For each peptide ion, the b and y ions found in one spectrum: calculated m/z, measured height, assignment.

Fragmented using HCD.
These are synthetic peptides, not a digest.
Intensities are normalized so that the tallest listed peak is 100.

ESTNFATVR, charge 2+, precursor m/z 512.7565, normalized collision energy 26
446.2722,100.0 = y(4)
375.2350,65.1 = y(3)
593.3406,60.5 = y(5)
707.3835,34.9 = y(6)
808.4312,28.8 = y(7)
175.1190,18.6 = y(1)
274.1874,15.6 = y(2)
217.0819,7.9 = b(2)
404.7192,6.9 = y(7)²⁺
895.4632,6.3 = y(8)
354.1954,3.6 = y(6)²⁺
579.2409,3.1 = b(5)
448.2352,2.2 = y(8)²⁺
297.1739,1.7 = y(5)²⁺
432.1725,1.7 = b(4)

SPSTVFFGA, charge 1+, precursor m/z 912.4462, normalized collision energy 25
472.2402,100.0 = b(5)
619.3086,98.2 = b(6)
766.3770,63.5 = b(7)
373.1718,24.1 = b(4)
823.3985,21.4 = b(8)
441.2133,14.6 = y(4)
294.1448,12.7 = y(3)
641.3293,8.4 = y(6)
540.2817,8.1 = y(5)
185.0921,6.6 = b(2)
272.1241,6.1 = b(3)

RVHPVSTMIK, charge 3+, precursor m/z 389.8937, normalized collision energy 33
393.2357,100.0 = b(3)
147.1128,91.2 = y(1)
579.3171,33.6 = y(5)
260.1969,24.6 = y(2)
295.1821,20.5 = b(5)²⁺
777.4366,16.2 = b(7)
256.1768,15.5 = b(2)
678.3855,14.8 = y(6)
338.6981,12.8 = b(6)²⁺
245.6479,8.4 = b(4)²⁺
908.4771,7.2 = b(8)
589.3569,5.6 = b(5)
391.2374,5.3 = y(3)
492.2850,5.1 = y(4)
775.4382,4.8 = y(7)
388.2227,4.7 = y(7)²⁺

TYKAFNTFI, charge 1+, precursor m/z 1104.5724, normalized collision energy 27
464.2504,100.0 = b(4)
611.3188,82.8 = b(5)
973.4778,69.3 = b(8)
826.4094,57.0 = b(7)
840.4614,50.0 = y(7)
725.3617,48.4 = b(6)
393.2133,19.2 = b(3)
712.3665,9.7 = y(6)

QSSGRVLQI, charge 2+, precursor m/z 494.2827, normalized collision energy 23
772.4676,100.0 = y(7)
428.7354,84.2 = b(8)²⁺
132.1019,84.1 = y(1)
260.1605,75.1 = y(2)
728.4050,69.7 = b(7)
216.0979,52.6 = b(2)
859.4996,46.4 = y(8)
856.4636,28.9 = b(8)
364.7061,26.0 = b(7)²⁺
685.4355,22.7 = y(6)